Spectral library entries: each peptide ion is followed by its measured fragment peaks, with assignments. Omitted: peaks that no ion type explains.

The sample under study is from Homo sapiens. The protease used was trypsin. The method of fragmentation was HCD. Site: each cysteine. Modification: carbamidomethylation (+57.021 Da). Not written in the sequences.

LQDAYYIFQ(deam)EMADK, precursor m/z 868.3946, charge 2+
214.154 5 a2+
225.123 23 b2-NH3+
235.107 5 internal AY
242.150 56 b2+
249.160 7 internal YI-CO
259.092 3 internal Q(deam)E
262.141 12 y2+
277.118 8 internal FQ(deam)
277.154 7 internal YI
315.130 20 internal QDA
327.133 5 internal YY
333.176 17 y3+
340.150 11 b3-NH3+
350.135 29 internal DAY
357.177 65 b3+
398.170 7 internal AYY
400.219 5 a4+
411.187 9 b4-NH3+
428.216 19 b4+
464.218 33 y4+
478.190 8 internal QDAY
513.196 17 internal DAYY
563.286 11 a5+
575.250 6 y5-H2O+
591.279 9 b5+
593.258 24 y5+
722.300 27 y6+
726.345 3 a6+
737.318 6 b6-NH3+
754.341 6 b6+
802.846 8 y13-H2O++
982.456 63 y8+
1145.519 99 y9+
1308.582 57 y10+
1379.618 31 y11+
1494.645 100 y12+
1605.666 8 y13-NH3+
Confidence in the match: 99%

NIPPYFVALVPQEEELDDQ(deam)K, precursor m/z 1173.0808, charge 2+
200.139 8 a2+
228.135 6 b2+
258.145 2 y2-H2O+
276.155 4 y2+
325.187 4 b3+
355.162 2 internal PQE
358.177 11 internal PPY
391.185 4 y3+
505.244 11 internal PPYF
506.211 2 y4+
604.313 14 internal PPYFV
613.247 3 internal PQEEE
619.295 3 y5+
675.351 11 internal PPYFVA
691.378 1 internal PYFVAL
704.377 2 a6+
726.335 2 internal PQEEEL
732.373 2 b6+
748.332 3 y6+
831.441 4 b7+
902.479 3 b8+
1006.418 3 y8+
1015.555 4 b9+
1059.518 100 y18++
1114.627 4 b10+
1164.078 2 precursor-H2O++
1213.532 3 y10-H2O+
1231.533 59 y10+
1330.603 15 y11+
1443.688 8 y12+
1514.724 11 y13+
1580.795 3 b14-NH3+
1613.801 7 y14+
1760.856 5 y15+
2020.981 5 y17+
2118.019 3 y18+
Confidence in the match: 99%

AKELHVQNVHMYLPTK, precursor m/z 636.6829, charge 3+
110.073 45 H immonium
129.104 100 y1-H2O+
130.088 22 y1-NH3+
136.077 4 Y immonium
147.114 25 y1+
171.114 6 internal PT-CO
183.114 4 b2-NH3+
199.109 11 internal PT
200.141 23 b2+
209.142 7 internal HV-CO
223.158 4 internal LH-CO
228.137 6 internal VQ
237.137 13 internal HV
240.137 6 internal KE-H2O
248.163 15 y2+
251.152 16 internal LH
258.147 5 internal KE
327.206 14 y3-H2O+
329.185 16 b3+
342.181 6 internal VQN
345.216 87 y3+
350.219 5 internal LHV
362.185 4 internal ELH-H2O
380.197 21 internal ELH
432.174 10 internal HMY
442.268 4 b4+
445.238 14 y7++
458.300 17 y4+
545.257 11 internal HMYL
551.334 4 a5+
578.822 11 b10++
579.325 31 b5+
621.367 15 y5+
631.015 6 precursor-NH3+++
644.335 15 b11++
644.841 16 b11++ isotope
665.353 6 y11++
724.890 4 y12-H2O++
725.874 20 b12++
726.376 29 b12++ isotope
733.888 19 y12++
752.407 26 y6+
782.410 18 b13++
790.429 5 y13++
806.458 5 b7+
854.947 12 y14++
889.475 23 y7+
1019.574 11 b9+
1213.618 5 y10-NH3+
1230.643 11 y10+
1329.698 4 y11+
Confidence in the match: 99%